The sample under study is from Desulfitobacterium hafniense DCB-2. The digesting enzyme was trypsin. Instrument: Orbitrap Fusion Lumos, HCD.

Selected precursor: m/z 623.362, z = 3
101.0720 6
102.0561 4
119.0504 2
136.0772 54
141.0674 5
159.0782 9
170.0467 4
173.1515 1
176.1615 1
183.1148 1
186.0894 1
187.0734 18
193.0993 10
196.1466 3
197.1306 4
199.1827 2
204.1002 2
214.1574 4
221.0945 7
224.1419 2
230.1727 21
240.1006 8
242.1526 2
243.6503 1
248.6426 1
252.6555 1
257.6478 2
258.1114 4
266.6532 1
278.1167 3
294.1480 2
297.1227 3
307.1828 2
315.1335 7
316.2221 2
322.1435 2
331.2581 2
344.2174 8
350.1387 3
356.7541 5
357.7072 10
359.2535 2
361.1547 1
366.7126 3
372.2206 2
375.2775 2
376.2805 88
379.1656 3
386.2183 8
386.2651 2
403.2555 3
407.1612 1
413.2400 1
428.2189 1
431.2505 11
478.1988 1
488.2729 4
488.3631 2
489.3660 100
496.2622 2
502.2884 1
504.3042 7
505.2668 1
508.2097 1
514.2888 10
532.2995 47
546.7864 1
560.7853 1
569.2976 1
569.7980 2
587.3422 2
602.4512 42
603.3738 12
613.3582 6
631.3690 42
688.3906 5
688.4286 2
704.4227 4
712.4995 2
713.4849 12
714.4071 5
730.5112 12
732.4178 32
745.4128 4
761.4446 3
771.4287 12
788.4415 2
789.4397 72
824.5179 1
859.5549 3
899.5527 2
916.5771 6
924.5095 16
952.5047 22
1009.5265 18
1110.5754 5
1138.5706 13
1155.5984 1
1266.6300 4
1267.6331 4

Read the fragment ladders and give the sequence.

The precursor m/z of 623.362 at charge 3+ translates to a neutral mass of 1867.064 Da.

From the C-terminus, the y series, with water plus one proton (19.018) as its origin:
y1 376.2805: +357.2627 = K(+229.16)
y2 489.3660: +113.0855 = L/I
y3 602.4512: +113.0852 = L/I
y4 730.5112: +128.0600 = Q
y5 859.5549: +129.0437 = E
y6 916.5771: +57.0222 = G
Remainder from the last y ion to MH+: 951.49 = a gap, left open

Reading the b ions from the N-terminus, with a proton (1.007) as the start:
b1 344.2174: +343.2101 = N with the terminal +229.16
b2 431.2505: +87.0331 = S
b3 532.2995: +101.0490 = T
b4 631.3690: +99.0695 = V
b5 732.4178: +101.0488 = T
b6 789.4397: +57.0219 = G
b7 952.5047: +163.0650 = Y
b8 1009.5265: +57.0218 = G
b9 1138.5706: +129.0441 = E
b10 1266.6300: +128.0594 = Q
Delta mass, final b ion to full peptide (MH+ minus water): 583.43 = a gap, left open

Calculated mass 1867.046 Da; matched peptide [+229.1629]-NSTVTGYGEQLIK[+229.1629]. Telling L from I takes more than these masses.

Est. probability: 0.99
Peak annotations:
376.2805,y1
489.3660,y2
602.4512,y3
730.5112,y4
859.5549,y5
916.5771,y6
344.2174,b1
431.2505,b2
532.2995,b3
631.3690,b4
732.4178,b5
789.4397,b6
952.5047,b7
1009.5265,b8
1138.5706,b9
1266.6300,b10
359.2535,y1-NH3
712.4995,y4-H2O
713.4849,y4-NH3
899.5527,y6-NH3
413.2400,b2-H2O
514.2888,b3-H2O
613.3582,b4-H2O
714.4071,b5-H2O
771.4287,b6-H2O
316.2221,a1
403.2555,a2
504.3042,a3
603.3738,a4
704.4227,a5
761.4446,a6
924.5095,a7
1110.5754,a9
141.0674,internal TG-H2O
159.0782,internal TG
187.0734,internal GE
193.0993,internal GY-CO
214.1574,internal QL-CO
221.0945,internal GY
240.1006,internal EQ-H2O
242.1526,internal QL
258.1114,internal EQ
278.1167,internal GYG
297.1227,internal GEQ-H2O
315.1335,internal GEQ
322.1435,internal TGY
350.1387,internal YGE
379.1656,internal TGYG
407.1612,internal GYGE
428.2189,internal GEQL
478.1988,internal YGEQ
101.0720,imm. Q
102.0561,imm. E
136.0772,imm. Y
230.1727,whole tag
1267.6331,b10 13C